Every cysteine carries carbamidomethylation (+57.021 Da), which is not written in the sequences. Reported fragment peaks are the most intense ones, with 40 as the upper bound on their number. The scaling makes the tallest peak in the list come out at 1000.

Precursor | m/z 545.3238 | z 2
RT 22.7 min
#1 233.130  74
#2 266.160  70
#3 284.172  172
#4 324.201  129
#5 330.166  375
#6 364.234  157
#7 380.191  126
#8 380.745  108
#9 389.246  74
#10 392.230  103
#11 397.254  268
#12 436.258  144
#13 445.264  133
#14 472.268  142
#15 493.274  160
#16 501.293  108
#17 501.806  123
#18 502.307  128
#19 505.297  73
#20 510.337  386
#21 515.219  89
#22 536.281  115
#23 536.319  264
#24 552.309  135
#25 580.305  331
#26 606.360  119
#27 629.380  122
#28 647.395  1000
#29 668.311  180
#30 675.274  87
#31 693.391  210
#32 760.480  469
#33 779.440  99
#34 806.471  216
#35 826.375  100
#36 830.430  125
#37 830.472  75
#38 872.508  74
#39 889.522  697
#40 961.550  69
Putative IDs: {"SLEIHILHK": "99%"}
Modifications: none | Elemental formula: C50H84N14O13 | Calculated mass: 1088.6342 Da | Matched intensity: 79% | Cleavages seen: 8 of 8 | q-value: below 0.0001 | Measured neutral mass: 1088.633 Da
Annotated peaks:
  284.172 y2
  397.254 y3
  510.337 y4
  647.395 y5
  324.201 y5^2+
  760.480 y6
  380.745 y6^2+
  889.522 y7
  445.264 y7^2+
  501.806 y8^2+
  330.166 b3
  580.305 b5
  693.391 b6
  806.471 b7
  472.268 b8^2+
  266.160 y2-H2O
  436.258 y7-H2O^2+
  552.309 a5
  536.319 precursor-H2O^2+
  364.234 int(IHI)
  380.191 int(EIH)
  493.274 int(LEIH)
  501.293 int(HILH)
  502.307 y8^2+ 13C

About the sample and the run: Organism of origin: Flavobacterium sp. F52. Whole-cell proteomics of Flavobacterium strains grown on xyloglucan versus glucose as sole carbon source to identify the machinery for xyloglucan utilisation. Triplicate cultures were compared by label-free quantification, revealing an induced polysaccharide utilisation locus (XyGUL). Sample details: strain: DSM2064 (UW101); material: whole cells; medium: minimal A medium with xyloglucan. Proteolytic enzyme: trypsin. Measured on Orbitrap Fusion.